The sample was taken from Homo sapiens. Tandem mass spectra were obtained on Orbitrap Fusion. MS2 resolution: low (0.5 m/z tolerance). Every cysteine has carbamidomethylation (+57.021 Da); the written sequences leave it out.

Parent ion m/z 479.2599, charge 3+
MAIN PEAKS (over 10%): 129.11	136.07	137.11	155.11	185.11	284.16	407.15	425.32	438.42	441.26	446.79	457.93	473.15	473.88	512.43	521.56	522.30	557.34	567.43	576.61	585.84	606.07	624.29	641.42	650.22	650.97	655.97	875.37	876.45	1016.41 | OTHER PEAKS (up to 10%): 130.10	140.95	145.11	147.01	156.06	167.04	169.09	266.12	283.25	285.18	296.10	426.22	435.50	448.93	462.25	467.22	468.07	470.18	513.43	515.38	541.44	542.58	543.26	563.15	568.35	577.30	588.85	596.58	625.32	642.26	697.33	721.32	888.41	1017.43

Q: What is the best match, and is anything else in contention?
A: K[Label:13C(6)15N(2)]EER[Label:13C(6)15N(4)]PGPGPGEVR[Label:13C(6)15N(4)] [99%]

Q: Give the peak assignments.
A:
185.11 y1
284.16 y2
470.18 y4
567.43 y5
624.29 y6
721.32 y7
875.37 y9
438.42 y9^2
521.56 y10^2
585.84 y11^2
650.22 y12^2
407.15 b7^2
435.50 b8^2
167.04 y1-H2O
543.26 b4-H2O
697.33 b6-H2O
512.43 b10^2 or y10-H2O^2
473.15 prec-H2O^3
625.32 y6 isotope
876.45 y9 isotope

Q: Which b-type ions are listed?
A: b7 and b8.

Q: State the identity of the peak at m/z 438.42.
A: The ion y9^2 accounts for m/z 438.42: the last 9 residues (PGPGPGEVR), charge 2+.

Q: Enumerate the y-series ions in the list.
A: y1, y2, y4, y5, y6, y7, y9, y10, y11 and y12.

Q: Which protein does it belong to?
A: F-box only protein 46 (FBXO46, Q6PJ61), residues 248 to 260.